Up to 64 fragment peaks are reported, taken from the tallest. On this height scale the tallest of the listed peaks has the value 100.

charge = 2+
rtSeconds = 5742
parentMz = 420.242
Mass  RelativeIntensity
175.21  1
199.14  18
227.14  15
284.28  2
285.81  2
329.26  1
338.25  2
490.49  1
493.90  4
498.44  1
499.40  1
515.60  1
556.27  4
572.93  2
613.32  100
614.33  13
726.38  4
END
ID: LLGFAYR, 99%
Formula: C41H62N10O9
Share of listed intensity explained: 93%
Backbone bonds with an ion: 5 of 6
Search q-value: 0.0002
Order not shown by the fragments: F4-A5
Assignments: 175.21 (y1), 199.14 (a2), 227.14 (b2), 284.28 (b3), 338.25 (y2), 556.27 (y4), 613.32 (y5), 614.33 (y5 13C), 726.38 (y6)

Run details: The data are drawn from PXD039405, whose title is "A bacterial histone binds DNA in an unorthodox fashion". The sample: organism: Bdellovibrio bacteriovorus; material: cells; extract: sucrose gradient top fraction (soluble cytosolic proteins); method: LTQ Orbitrap Velos, CID, 120 min stepped gradient. Proteolytic enzyme: trypsin. The experiment used CID for fragmentation. MS2 resolution: low (0.5 m/z tolerance).